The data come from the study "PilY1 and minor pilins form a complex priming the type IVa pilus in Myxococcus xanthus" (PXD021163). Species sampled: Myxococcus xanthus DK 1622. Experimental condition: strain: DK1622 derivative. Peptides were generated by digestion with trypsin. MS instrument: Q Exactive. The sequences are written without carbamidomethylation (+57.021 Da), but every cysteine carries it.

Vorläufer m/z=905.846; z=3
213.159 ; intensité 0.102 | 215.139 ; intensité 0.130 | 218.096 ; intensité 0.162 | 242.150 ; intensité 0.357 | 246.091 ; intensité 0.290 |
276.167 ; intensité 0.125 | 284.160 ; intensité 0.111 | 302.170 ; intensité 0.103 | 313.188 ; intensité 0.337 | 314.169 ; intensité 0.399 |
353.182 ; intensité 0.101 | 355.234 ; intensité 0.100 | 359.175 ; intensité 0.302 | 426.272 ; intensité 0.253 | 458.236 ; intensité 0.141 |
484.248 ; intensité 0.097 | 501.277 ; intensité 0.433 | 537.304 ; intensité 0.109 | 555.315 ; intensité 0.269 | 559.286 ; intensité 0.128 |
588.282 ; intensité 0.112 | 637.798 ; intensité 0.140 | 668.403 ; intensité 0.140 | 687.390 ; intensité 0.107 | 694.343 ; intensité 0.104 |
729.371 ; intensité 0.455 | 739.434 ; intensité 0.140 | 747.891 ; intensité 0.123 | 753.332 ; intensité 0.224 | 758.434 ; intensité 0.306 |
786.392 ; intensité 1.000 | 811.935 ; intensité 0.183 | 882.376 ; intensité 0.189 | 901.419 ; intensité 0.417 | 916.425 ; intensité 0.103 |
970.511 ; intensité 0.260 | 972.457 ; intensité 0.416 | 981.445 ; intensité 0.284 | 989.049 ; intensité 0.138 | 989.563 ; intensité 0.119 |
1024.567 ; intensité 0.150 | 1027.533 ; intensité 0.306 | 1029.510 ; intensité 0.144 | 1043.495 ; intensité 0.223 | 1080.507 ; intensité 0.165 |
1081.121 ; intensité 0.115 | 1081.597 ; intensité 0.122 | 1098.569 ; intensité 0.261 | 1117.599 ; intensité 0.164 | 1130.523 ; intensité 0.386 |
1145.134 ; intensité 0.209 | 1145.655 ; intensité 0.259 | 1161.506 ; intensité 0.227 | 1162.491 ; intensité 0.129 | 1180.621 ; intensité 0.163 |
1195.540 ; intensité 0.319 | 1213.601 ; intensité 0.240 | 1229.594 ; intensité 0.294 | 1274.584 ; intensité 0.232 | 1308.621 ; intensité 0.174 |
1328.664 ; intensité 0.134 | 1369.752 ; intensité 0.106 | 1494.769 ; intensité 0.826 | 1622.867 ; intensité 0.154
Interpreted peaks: 242.150 -> internal-LGA, 313.188 -> internal-ALQ, 314.169 -> b3, 355.234 -> internal-LQI, 426.272 -> internal-LALQ, 537.304 -> b6-H2O, 555.315 -> b6, 668.403 -> b7, 687.390 -> y5, 739.434 -> b8, 747.891 -> y14^2+, 758.434 -> y6, 811.935 -> y15^2+, 970.511 -> y8, 989.049 -> y18^2+, 1024.567 -> y19^2+, 1027.533 -> y9, 1081.121 -> y20^2+, 1098.569 -> y10, 1145.134 -> y22^2+, 1213.601 -> y11, 1494.769 -> y14, 1622.867 -> y15
Putative peptide: ALELGALALQIKPAIDAGPDAWNLVR
ID confidence: 99%
Modifications: none; Theoretical neutral mass: 2714.5119 Da; Backbone bonds with an ion: 13 of 25; Residues the ladder does not order: A1-E3, G5-A6, L9-I11, P13-I15, P19-D20, W22-R26